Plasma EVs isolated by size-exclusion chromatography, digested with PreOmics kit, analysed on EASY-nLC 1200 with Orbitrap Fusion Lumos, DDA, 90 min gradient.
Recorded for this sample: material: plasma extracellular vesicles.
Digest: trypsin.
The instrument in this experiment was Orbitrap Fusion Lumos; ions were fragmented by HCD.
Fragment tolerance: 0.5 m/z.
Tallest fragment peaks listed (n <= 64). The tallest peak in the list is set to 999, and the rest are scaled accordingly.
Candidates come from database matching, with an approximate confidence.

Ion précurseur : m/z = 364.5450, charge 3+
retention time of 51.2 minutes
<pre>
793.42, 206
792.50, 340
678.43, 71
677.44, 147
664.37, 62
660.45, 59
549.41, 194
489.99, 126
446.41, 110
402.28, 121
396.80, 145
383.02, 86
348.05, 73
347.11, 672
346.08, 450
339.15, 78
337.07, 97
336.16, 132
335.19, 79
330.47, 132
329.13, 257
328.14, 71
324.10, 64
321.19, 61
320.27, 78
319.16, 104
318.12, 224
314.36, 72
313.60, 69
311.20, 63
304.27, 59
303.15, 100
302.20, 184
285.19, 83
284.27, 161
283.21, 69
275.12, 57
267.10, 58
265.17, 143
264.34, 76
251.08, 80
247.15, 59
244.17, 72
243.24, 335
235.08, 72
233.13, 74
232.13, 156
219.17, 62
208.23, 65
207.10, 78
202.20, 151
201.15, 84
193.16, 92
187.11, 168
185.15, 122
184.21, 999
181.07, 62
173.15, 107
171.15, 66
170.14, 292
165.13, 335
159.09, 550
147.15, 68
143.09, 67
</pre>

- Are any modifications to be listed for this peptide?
  No, there is none to report.

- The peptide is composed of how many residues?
  Residues: 9.

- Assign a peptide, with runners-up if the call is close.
  LSVDQFVRK
P(correct): 0.99

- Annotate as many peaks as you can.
  147.15 [y1], 173.15 [a2], 184.21 [y4^3], 201.15 [b2], 265.17 [y6^3], 275.12 [y4^2], 339.15 [y5^2], 346.08 [b6^2], 396.80 [y6^2], 402.28 [y3], 446.41 [y7^2], 489.99 [y8^2], 549.41 [y4], 677.44 [y5], 678.43 [y5 M+1], 792.50 [y6], 793.42 [y6 M+1]

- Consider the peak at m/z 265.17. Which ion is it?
  The signal at m/z 265.17 is annotated y6^3: the last 6 residues (DQFVRK), charge 3+.

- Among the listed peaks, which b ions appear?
  b2 and b6.

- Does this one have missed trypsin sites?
  Yes; the enzyme missed 1, after R8.

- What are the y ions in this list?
  y1, y3, y4, y5, y6, y7 and y8.